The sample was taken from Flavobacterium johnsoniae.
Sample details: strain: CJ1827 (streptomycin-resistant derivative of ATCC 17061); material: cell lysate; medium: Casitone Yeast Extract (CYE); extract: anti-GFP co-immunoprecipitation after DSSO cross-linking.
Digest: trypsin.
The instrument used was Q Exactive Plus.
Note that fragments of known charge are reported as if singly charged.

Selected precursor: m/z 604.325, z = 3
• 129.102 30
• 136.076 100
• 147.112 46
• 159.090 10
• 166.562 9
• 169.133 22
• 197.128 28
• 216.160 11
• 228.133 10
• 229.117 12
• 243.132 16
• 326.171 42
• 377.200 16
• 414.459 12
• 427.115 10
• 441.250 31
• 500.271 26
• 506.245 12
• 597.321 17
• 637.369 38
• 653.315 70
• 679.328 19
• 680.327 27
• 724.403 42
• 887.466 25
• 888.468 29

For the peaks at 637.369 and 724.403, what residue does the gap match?
Gap of 87.034 observed, consistent with residue mass 87.032 for serine (S).

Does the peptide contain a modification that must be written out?
None.

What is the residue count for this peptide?
A total of 16 residues.

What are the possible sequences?
1. LESAVPVEVYSPVFFK	secure, 99%

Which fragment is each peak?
[(147.112, "y1"), (441.250, "y3"), (637.369, "y5"), (724.403, "y6"), (887.466, "y7"), (243.132, "b2"), (500.271, "b5"), (597.321, "b6"), (129.102, "y1-H2O"), (169.133, "int VP-CO"), (197.128, "int VP"), (229.117, "int VE"), (326.171, "int PVE"), (136.076, "imm. Y")]